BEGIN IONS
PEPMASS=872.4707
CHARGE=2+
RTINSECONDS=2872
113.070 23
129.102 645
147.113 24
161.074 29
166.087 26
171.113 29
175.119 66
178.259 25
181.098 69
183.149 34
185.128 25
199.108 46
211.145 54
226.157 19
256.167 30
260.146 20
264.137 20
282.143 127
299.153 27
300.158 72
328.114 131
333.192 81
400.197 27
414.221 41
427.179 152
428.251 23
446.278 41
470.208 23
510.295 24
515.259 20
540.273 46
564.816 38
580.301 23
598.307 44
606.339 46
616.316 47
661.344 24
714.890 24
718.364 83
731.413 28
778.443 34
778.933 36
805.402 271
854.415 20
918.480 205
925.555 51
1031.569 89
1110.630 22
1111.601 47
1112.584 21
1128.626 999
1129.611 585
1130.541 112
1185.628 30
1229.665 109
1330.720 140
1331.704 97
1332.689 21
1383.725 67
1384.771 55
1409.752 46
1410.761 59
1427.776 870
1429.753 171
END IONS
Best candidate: GMKPTTPIISGGMNALR
Assignment confidence: 0.99
Runners-up: -
Mods: none; Chemical formula: C74H130N22O22S2; Precursor error: +5.6 ppm; Explained intensity: 58%; Bond coverage: 11 of 16; Termini: one end was not made by the enzyme; Order taken from the database: G1-M2, G12-L16
Fragment ions: 1128.626 y11, 1427.776 y14, 805.402 y8, 918.480 y9, 1330.720 y13, 1229.665 y12, 1031.569 y10, 718.364 y7, 300.158 int PTT, 181.098 int PT-H2O, 175.119 y1, 1410.761 y14-NH3, 211.145 int PI, 616.316 b6, 1111.601 y11-NH3, 1409.752 y14-H2O, 199.108 int PT, 606.339 y12-H2O²⁺, 598.307 b6-H2O, 414.221 b4, 564.816 y11²⁺, 183.149 int PI-CO, 778.443 y15²⁺, 171.113 int PT-CO, 161.074 a2, 299.153 b3-H2O, 185.128 int AL, 510.295 int PTTPI, 661.344 y6, 428.251 int KPTT, 1110.630 y11-H2O, 260.146 int MK, 515.259 b5, 226.157 int KP

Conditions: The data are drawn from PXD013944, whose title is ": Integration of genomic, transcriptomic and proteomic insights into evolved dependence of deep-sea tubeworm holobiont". Conditions of this sample: organism: Paraescarpia echinospica with endosymbiont; material: trophosome; setting: deep-sea cold seep. The enzyme used for digestion was trypsin. Acquired on LTQ Orbitrap.